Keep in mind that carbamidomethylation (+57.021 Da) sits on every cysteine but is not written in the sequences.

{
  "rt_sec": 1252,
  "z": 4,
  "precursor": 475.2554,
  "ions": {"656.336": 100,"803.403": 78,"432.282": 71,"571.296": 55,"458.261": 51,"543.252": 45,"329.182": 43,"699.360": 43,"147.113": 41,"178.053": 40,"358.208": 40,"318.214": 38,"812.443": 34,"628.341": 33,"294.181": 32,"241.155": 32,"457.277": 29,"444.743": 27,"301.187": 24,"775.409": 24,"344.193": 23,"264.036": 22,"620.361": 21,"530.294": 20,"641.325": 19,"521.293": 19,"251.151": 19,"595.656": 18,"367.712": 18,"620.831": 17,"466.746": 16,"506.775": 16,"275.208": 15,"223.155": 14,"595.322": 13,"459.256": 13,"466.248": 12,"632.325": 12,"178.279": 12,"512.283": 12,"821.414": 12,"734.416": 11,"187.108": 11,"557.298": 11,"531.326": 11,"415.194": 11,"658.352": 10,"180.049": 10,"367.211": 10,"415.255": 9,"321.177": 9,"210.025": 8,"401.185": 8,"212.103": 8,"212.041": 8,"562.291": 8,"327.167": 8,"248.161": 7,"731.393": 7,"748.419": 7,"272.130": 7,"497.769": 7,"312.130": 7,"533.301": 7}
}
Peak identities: 147.113 y1 +K | 358.208 y3 +PN | 459.256 y4 +T | 530.294 y5 +A | 658.352 y6 +Q | 557.298 y15³⁺ | 506.775 b9²⁺ | 571.296 b10²⁺ +E | 620.831 b11²⁺ +V | 512.283 y5-H2O | 641.325 y6-NH3 | 367.211 b3-H2O | 497.769 b9-H2O²⁺ | 562.291 b10-H2O²⁺
Putative peptide: VERKPSVSEEVQATPNK, probability 0.99
Mods: none | Calculated mass: 1896.9905 Da | Backbone bonds with an ion: 8 of 16 | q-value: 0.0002 | Protein's organism: Homo sapiens

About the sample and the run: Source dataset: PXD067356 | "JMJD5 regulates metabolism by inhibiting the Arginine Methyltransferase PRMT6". The study's record names Homo sapiens and Mus musculus. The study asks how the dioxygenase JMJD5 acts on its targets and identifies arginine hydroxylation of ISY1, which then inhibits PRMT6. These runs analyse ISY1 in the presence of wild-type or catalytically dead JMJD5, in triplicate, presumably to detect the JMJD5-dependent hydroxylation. The sample: genotype: JMJD5 wild type. Digestion of the proteins employed trypsin. Fragment spectra were generated by HCD and measured on Orbitrap Fusion Lumos.